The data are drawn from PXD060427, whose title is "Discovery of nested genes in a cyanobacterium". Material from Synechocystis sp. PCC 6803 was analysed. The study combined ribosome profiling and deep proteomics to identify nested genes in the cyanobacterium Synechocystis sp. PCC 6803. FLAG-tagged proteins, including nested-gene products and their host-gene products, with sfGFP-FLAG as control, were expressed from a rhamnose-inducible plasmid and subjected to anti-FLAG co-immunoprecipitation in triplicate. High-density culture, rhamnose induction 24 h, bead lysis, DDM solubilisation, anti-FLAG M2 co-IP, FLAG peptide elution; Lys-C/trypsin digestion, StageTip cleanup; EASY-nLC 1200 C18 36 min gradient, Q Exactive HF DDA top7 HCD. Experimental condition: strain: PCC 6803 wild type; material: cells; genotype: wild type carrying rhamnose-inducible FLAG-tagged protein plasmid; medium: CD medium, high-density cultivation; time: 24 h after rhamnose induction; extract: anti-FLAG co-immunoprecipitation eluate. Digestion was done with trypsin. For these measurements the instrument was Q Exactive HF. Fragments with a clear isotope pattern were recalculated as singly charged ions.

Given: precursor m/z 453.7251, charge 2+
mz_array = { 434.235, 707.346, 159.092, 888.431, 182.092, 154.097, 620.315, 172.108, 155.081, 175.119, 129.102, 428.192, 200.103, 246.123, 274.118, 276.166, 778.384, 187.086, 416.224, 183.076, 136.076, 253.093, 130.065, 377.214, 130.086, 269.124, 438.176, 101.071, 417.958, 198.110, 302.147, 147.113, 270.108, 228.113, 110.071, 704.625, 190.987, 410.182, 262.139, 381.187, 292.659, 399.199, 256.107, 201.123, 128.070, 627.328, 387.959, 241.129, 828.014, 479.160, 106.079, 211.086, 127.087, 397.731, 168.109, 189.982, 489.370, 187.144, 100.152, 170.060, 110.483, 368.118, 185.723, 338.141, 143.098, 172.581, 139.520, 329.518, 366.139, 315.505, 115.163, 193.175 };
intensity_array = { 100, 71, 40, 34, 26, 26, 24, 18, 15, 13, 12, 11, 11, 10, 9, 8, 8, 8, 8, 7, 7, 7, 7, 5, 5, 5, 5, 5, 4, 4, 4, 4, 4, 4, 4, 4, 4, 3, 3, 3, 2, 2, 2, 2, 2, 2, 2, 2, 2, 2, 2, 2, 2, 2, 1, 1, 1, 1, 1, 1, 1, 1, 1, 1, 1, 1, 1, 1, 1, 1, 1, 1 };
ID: QASWGTTR 0.99
PTMs: none
Mass error: +0.1 ppm
Matched intensity: 63%
Cleavages seen: 7 of 7
Source protein: Nitrate/nitrite binding protein NrtA (nrtA, P73452)
Location: 99-106
Taxon: Synechocystis sp.
Stretches of unproven order: none
Ions assigned:
434.235: y4
707.346: y6
159.092: immonium W
182.092: b2-18
620.315: y5
172.108: a2
175.119: y1
200.103: b2
246.123: int SW-28
274.118: int SW
276.166: y2
778.384: y7
416.224: y4-18
183.076: b2-17
377.214: y3
269.124: b3-18
101.071: a1
302.147: y5-17(2+)
270.108: b3-17
256.107: int SW-18